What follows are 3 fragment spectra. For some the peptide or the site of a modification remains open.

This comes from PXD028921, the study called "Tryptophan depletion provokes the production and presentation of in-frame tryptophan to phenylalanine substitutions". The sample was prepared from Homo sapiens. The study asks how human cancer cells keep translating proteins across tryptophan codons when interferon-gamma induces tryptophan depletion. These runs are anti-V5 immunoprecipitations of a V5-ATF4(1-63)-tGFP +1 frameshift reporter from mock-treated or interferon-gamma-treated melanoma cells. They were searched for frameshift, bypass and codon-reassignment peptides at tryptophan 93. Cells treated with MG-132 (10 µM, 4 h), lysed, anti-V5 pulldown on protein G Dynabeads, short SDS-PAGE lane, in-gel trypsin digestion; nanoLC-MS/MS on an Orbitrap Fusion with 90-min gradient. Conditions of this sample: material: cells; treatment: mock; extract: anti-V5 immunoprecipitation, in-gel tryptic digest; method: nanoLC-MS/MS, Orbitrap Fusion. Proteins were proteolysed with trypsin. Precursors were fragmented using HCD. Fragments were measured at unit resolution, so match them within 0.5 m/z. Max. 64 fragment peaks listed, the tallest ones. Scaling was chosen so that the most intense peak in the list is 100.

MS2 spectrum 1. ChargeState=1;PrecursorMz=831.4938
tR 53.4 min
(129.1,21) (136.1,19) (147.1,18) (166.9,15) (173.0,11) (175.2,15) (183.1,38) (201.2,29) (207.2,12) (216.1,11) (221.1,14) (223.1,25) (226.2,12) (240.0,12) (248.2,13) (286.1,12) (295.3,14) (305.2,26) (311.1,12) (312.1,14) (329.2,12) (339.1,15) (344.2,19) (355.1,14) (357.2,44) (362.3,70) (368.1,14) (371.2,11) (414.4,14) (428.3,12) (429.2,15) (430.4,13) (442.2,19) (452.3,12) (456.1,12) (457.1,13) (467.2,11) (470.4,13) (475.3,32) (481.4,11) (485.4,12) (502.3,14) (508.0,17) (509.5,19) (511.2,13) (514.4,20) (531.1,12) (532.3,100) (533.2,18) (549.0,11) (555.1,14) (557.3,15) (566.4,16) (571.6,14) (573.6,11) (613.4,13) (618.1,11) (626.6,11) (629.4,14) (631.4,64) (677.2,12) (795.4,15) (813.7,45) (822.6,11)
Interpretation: SLVGLGGTK [confident]
Molecular formula: C36H66N10O12; Theoretical neutral mass: 830.4862 Da; Intensity explained: 48%; Neutral mass: 830.487 Da; Order taken from the database: S1-L2
Annotated peaks: y1-H2O at 129.1, y1 at 147.1, b2-H2O at 183.1, b2 at 201.2, y2 at 248.2, y3 at 305.2, b4-H2O at 339.1, y4-H2O at 344.2, b4 at 357.2, y4 at 362.3, b5-H2O at 452.3, b5 at 470.4, y5 at 475.3, y6-H2O at 514.4, y6 at 532.3, y6 isotope at 533.2, b7-H2O at 566.4, y7-H2O at 613.4, y7 at 631.4

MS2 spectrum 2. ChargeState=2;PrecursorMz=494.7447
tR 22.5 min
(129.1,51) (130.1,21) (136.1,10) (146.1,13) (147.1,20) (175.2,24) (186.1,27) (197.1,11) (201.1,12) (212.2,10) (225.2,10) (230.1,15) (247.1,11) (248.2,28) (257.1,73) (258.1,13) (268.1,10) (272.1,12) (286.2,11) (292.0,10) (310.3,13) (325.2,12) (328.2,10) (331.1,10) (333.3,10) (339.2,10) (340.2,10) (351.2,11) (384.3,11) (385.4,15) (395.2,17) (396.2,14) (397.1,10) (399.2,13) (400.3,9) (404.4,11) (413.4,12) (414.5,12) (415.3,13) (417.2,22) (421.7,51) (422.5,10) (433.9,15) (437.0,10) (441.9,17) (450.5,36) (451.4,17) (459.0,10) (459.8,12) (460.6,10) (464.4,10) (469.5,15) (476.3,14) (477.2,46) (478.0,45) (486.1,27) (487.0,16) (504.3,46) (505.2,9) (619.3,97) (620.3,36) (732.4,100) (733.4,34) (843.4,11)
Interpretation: AGQLDSNQR [confident]
Molecular formula: C38H65N15O16; Theoretical neutral mass: 987.4734 Da; Intensity explained: 41%; Neutral mass: 987.475 Da; Order taken from the database: A1-G2, N7-Q8
Annotated peaks: b2 at 129.1, y1 at 175.2, b3 at 257.1, y2-NH3 at 286.2, y5++ at 310.3, y3-H2O at 399.2, y3 at 417.2, y4 at 504.3, y4 isotope at 505.2, y5 at 619.3, y5 isotope at 620.3, y6 at 732.4, y6 isotope at 733.4, y7-NH3 at 843.4

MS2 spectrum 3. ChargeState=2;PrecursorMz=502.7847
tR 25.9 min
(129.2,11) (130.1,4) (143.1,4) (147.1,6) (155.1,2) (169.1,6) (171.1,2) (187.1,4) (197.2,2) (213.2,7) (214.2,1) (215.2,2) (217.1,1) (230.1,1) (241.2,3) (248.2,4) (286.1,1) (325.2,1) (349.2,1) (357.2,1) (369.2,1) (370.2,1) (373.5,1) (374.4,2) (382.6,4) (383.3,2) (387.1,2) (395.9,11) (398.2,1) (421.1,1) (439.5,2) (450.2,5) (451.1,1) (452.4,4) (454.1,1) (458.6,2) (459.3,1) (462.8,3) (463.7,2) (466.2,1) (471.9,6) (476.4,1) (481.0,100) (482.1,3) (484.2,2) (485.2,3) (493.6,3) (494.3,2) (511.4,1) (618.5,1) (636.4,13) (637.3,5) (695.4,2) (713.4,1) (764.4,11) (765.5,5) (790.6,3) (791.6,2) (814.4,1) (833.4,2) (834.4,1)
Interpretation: unassigned
Neutral mass: 1003.555 Da